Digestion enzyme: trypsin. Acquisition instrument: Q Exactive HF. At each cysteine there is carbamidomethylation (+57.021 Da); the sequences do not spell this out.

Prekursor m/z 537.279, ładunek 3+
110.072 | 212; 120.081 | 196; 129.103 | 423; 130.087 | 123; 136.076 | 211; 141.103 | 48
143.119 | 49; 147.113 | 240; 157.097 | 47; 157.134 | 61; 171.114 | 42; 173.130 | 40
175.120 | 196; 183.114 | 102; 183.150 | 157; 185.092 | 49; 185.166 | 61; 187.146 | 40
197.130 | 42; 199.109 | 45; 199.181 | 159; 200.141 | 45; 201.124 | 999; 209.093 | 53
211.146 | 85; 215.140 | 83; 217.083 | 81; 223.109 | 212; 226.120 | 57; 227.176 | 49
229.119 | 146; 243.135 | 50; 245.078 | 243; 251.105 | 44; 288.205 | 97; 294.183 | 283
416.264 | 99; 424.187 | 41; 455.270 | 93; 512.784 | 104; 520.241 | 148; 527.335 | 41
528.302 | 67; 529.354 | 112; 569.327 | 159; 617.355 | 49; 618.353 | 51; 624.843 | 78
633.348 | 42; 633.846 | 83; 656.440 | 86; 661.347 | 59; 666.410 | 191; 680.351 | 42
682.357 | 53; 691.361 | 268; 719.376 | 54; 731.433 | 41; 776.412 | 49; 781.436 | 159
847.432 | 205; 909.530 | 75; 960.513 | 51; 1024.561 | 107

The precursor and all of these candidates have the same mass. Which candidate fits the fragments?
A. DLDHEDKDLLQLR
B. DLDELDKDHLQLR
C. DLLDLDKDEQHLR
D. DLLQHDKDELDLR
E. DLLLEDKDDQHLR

DLDELDKDHLQLR, option B. Number of matched b and y ions: 7 for A, 14 for B, 5 for C, 4 for D and 4 for E.

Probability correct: 0.99
What each peak is: 110.072 is imm(H), 175.120 is y1, 201.124 is a2, 215.140 is internal EL-CO, 217.083 is internal DE-CO, 229.119 is b2, 243.135 is internal EL, 245.078 is internal DE, 288.205 is y2, 416.264 is y3, 455.270 is y7²⁺, 512.784 is y8²⁺, 529.354 is y4, 569.327 is y9²⁺, 624.843 is y10-H2O²⁺, 633.846 is y10²⁺, 666.410 is y5, 682.357 is y11-H2O²⁺, 691.361 is y11²⁺, 781.436 is y6, 909.530 is y7, 1024.561 is y8